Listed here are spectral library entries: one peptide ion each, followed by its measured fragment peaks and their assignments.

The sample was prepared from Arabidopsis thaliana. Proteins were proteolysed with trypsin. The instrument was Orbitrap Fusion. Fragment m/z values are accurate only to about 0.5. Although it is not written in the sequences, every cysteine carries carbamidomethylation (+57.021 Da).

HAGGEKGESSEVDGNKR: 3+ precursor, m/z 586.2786
[
1. 129.12/0.19
2. 209.09/0.46 b(2)
3. 401.03/0.19
4. 427.12/0.19 b(9)^2+
5. 429.20/0.19
6. 448.29/0.18
7. 452.32/0.29 b(5)
8. 453.28/0.20
9. 454.80/0.55
10. 471.99/0.22
11. 474.32/0.77 y(4)
12. 475.26/0.21 y(4) M+1
13. 487.68/0.24
14. 496.43/0.26 y(9)^2+
15. 549.83/0.20
16. 558.27/0.19
17. 580.38/0.70
18. 581.21/0.35
19. 589.29/0.83 y(5)
20. 590.27/0.21 y(5) M+1
21. 642.35/0.23 b(13)^2+
22. 688.38/0.53 y(6)
23. 689.40/0.33
24. 746.91/0.25
25. 756.93/0.22
26. 766.33/0.34 b(8)
27. 775.09/0.62 y(15)^2+
28. 776.05/0.30
29. 801.20/0.23
30. 801.93/0.19
31. 810.25/0.78 y(16)^2+
32. 811.11/1.00
33. 817.42/0.35 y(7)
34. 818.47/0.22 y(7) M+1
35. 904.43/0.62 y(8)
36. 905.58/0.30 y(8) M+1
37. 991.49/0.73 y(9)
38. 992.47/0.21 y(9) M+1
39. 1177.56/0.48 y(11)
40. 1178.64/0.22 y(11) M+1
]
Probability: 99%

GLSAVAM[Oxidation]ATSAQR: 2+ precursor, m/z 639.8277
[
1. 129.07/0.21
2. 147.13/0.21
3. 171.06/0.15 b(2)
4. 175.07/0.22 y(1)
5. 195.00/0.19
6. 226.30/0.21
7. 240.07/0.29 b(3)-H2O
8. 244.13/0.20
9. 251.09/0.21
10. 258.08/0.27 b(3)
11. 262.17/0.19
12. 400.34/0.17 a(5)
13. 415.23/0.16
14. 430.24/0.27
15. 562.31/0.21 y(5)
16. 564.00/0.15
17. 565.19/0.15
18. 590.71/0.19
19. 598.93/0.16
20. 622.23/0.15
21. 624.63/0.15
22. 630.55/0.16
23. 633.27/0.29 y(6)
24. 655.37/0.17
25. 682.87/0.17
26. 716.48/0.20
27. 717.55/0.16
28. 719.46/0.37
29. 780.35/0.34 y(7)
30. 787.43/0.47
31. 788.39/0.43
32. 851.48/1.00 y(8)
33. 852.43/0.21 y(8) M+1
34. 863.48/0.16
35. 886.47/0.23
36. 887.65/0.22
37. 950.47/0.22 y(9)
38. 951.48/0.28
39. 958.33/0.16
40. 1045.56/0.17
]
Probability: 99%